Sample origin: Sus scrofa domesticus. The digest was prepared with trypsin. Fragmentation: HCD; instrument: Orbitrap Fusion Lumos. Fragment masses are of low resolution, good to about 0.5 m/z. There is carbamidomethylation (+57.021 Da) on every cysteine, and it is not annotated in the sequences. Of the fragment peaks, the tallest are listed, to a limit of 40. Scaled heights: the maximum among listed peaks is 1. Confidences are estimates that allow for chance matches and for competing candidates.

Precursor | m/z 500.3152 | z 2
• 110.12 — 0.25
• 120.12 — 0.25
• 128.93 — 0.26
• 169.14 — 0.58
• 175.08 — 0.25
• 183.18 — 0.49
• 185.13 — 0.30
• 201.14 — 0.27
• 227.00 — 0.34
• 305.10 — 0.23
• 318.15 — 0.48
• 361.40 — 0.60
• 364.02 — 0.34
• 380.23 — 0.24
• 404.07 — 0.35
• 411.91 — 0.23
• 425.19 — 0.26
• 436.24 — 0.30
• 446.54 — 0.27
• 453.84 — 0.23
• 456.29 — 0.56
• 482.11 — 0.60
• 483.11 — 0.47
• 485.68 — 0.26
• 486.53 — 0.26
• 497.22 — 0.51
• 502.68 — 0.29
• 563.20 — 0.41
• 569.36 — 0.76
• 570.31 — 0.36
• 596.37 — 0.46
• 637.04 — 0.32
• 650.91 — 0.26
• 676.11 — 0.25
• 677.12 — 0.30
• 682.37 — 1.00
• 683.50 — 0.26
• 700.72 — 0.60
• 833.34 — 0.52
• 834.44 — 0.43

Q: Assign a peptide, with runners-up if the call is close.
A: GFLLLASLR[Label:13C(6)15N(4)] [almost certain, 99%]

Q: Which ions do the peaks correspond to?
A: 185.13: y1 +R[Label:13C(6)15N(4)], 456.29: y4 +ASL, 569.36: y5 +L, 682.37: y6 +L, 318.15: b3 +GFL, 120.12: F immonium, 570.31: y5 M+1, 683.50: y6 M+1

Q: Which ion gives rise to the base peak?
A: Ion: y6. m/z: 682.37. Corresponds to the last 6 residues (LLASLR), charge 1+.